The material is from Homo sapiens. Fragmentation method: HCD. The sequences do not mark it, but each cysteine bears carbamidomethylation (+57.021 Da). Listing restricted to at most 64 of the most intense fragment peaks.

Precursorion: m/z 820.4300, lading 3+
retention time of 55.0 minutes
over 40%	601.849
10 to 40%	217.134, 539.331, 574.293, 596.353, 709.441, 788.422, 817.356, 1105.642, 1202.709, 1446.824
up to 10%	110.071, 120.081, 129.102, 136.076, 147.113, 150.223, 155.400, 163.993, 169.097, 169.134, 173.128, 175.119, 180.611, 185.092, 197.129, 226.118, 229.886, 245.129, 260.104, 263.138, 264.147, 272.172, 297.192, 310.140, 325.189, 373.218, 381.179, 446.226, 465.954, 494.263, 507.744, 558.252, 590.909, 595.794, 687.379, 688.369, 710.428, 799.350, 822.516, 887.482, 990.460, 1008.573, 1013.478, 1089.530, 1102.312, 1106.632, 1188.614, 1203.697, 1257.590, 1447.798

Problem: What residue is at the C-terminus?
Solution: Arginine (R).

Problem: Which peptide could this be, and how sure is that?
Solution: VSADGQMQPVPFPPDALIGPGIPR (0.99)

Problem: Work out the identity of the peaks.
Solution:
m/z 120.081: imm F
m/z 169.097: b(2)-H2O
m/z 169.134: internal PV-CO
m/z 175.119: y(1)
m/z 197.129: internal PV
m/z 217.134: internal PF-CO
m/z 226.118: internal QP
m/z 245.129: internal PF
m/z 272.172: y(2)
m/z 310.140: internal PPD
m/z 325.189: internal QPV
m/z 381.179: internal PPDA
m/z 494.263: internal PPDAL
m/z 539.331: y(5)
m/z 558.252: b(6)
m/z 596.353: y(6)
m/z 601.849: y(12)++
m/z 709.441: y(7)
m/z 799.350: b(8)-H2O
m/z 817.356: b(8)
m/z 822.516: y(8)
m/z 1008.573: y(10)
m/z 1013.478: b(10)
m/z 1105.642: y(11)
m/z 1202.709: y(12)
m/z 1257.590: b(12)
m/z 1446.824: y(14)